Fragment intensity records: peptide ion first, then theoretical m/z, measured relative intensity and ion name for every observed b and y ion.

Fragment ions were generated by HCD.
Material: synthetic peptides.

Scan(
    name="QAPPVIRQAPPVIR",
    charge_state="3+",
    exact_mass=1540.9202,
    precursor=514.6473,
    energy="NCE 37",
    peak_list=[
    (175.119,17,"y1+"),
    (200.103,4,"b2+"),
    (291.192,4,"y5++"),
    (381.735,7,"b7++"),
    (484.324,8,"y4+"),
    (525.333,8,"y9++"),
    (574.867,11,"y10++"),
    (581.377,15,"y5+"),
    (623.393,88,"y11++"),
    (652.414,5,"y6+"),
    (671.919,100,"y12++"),
    (707.438,7,"y13++"),
    (762.462,5,"b7+"),
    (780.473,6,"y7+")
]
)

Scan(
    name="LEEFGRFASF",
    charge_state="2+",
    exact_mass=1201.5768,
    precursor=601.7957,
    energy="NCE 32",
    peak_list=[
    (166.086,23,"y1+"),
    (243.134,47,"b2+"),
    (253.118,19,"y2+"),
    (372.177,9,"b3+"),
    (416.211,1,"y7++"),
    (519.256,1,"b9++"),
    (627.325,2,"y5+"),
    (684.346,34,"y6+"),
    (732.367,5,"b6+"),
    (831.415,51,"y7+"),
    (879.436,5,"b7+"),
    (950.473,11,"b8+"),
    (960.457,100,"y8+"),
    (1037.505,6,"b9+"),
    (1089.500,27,"y9+")
]
)

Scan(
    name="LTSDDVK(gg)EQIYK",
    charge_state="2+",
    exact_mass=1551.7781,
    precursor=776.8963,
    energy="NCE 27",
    peak_list=[
    (147.113,38,"y1+"),
    (215.139,35,"b2+"),
    (310.176,72,"y2+"),
    (423.260,19,"y3+"),
    (532.225,17,"b5+"),
    (551.319,26,"y4+"),
    (568.801,16,"y8++"),
    (626.314,15,"y9++"),
    (631.293,13,"b6+"),
    (669.830,81,"y10++"),
    (680.361,60,"y5+"),
    (720.354,71,"y11++"),
    (922.499,97,"y6+"),
    (1021.568,28,"y7+"),
    (1130.532,13,"b9+"),
    (1136.595,34,"y8+"),
    (1243.616,28,"b10+"),
    (1251.622,42,"y9+"),
    (1338.654,100,"y10+")
]
)

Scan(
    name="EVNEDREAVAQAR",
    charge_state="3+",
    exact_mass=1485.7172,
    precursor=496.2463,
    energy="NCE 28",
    peak_list=[
    (175.119,2,"y1+"),
    (223.130,3,"y4++"),
    (229.118,4,"b2+"),
    (246.156,4,"y2+"),
    (272.664,2,"y5++"),
    (374.215,13,"y3+"),
    (445.252,43,"y4+"),
    (450.754,9,"y8++"),
    (472.204,2,"b4+"),
    (508.268,27,"y9++"),
    (544.320,17,"y5+"),
    (572.789,23,"y10++"),
    (615.357,5,"y6+"),
    (621.291,7,"b11++"),
    (629.810,100,"y11++"),
    (679.345,5,"y12++"),
    (744.400,1,"y7+"),
    (943.412,2,"b8+")
]
)

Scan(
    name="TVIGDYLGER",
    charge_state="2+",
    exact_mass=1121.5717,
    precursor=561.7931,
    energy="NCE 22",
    peak_list=[
    (175.119,2,"y1+"),
    (201.123,85,"b2+"),
    (314.207,14,"b3+"),
    (361.183,9,"y3+"),
    (371.229,3,"b4+"),
    (461.735,65,"y8++"),
    (474.267,5,"y4+"),
    (486.256,2,"b5+"),
    (511.269,3,"y9++"),
    (637.330,7,"y5+"),
    (649.319,1,"b6+"),
    (752.357,9,"y6+"),
    (762.403,1,"b7+"),
    (809.379,56,"y7+"),
    (922.463,100,"y8+")
]
)

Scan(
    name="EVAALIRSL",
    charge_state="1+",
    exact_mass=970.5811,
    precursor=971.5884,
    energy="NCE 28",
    peak_list=[
    (300.155,13,"b3+"),
    (371.193,43,"b4+"),
    (375.235,16,"y3+"),
    (484.277,83,"b5+"),
    (488.319,11,"y4+"),
    (597.361,25,"b6+"),
    (753.462,100,"b7+"),
    (840.494,38,"b8+"),
    (842.546,91,"y8+")
]
)